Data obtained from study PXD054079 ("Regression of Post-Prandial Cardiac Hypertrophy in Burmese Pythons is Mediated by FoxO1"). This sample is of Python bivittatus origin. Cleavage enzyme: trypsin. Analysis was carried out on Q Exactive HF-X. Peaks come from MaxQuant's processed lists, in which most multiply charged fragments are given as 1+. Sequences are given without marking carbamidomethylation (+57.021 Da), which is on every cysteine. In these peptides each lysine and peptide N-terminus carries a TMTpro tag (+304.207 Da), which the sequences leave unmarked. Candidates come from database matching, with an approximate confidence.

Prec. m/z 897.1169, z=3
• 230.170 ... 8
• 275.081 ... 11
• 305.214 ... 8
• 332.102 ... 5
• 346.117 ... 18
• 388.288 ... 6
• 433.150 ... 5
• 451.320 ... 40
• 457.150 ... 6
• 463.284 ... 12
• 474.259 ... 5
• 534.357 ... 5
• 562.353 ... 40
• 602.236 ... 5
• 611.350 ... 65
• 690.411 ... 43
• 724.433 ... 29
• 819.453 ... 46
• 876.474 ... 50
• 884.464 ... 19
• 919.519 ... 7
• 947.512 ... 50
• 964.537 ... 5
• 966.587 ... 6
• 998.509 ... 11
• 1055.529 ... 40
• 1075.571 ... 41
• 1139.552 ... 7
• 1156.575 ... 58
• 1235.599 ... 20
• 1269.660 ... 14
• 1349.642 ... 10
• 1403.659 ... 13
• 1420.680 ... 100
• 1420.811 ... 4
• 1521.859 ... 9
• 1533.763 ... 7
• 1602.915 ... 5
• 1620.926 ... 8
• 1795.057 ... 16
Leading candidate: GTVQEGAQCNAITGNCLCK
Confidence: 99%
Modifications: only the fixed ones
Molecular formula: C97[13C]14H187N29[15N]4O37S3
Monoisotopic mass: 2688.3279 Da
Error: +0.4 ppm
Matched intensity: 90%
Bond coverage: 17 of 18
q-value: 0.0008
Source protein: Laminin subunit beta-1 (LOC103062972, A0A9F2WH13)
Location: 471-489
Organism: Python bivittatus
Neutral mass: 2688.329 Da
Stretches of unproven order: G1-T2
Peak annotations: [(451.320, "y1"), (611.350, "y2"), (724.433, "y3"), (884.464, "y4"), (998.509, "y5"), (1055.529, "y6"), (1156.575, "y7"), (1269.660, "y8"), (463.284, "b2"), (562.353, "b3"), (690.411, "b4"), (819.453, "b5"), (876.474, "b6"), (947.512, "b7"), (1075.571, "b8"), (1235.599, "b9"), (1349.642, "b10"), (1420.680, "b11"), (1533.763, "b12"), (1139.552, "y7-NH3"), (1403.659, "b11-NH3"), (534.357, "a3"), (919.519, "a7"), (275.081, "internal CN"), (332.102, "internal GNC"), (346.117, "internal CNA"), (433.150, "internal TGNC"), (305.214, "intact tag")]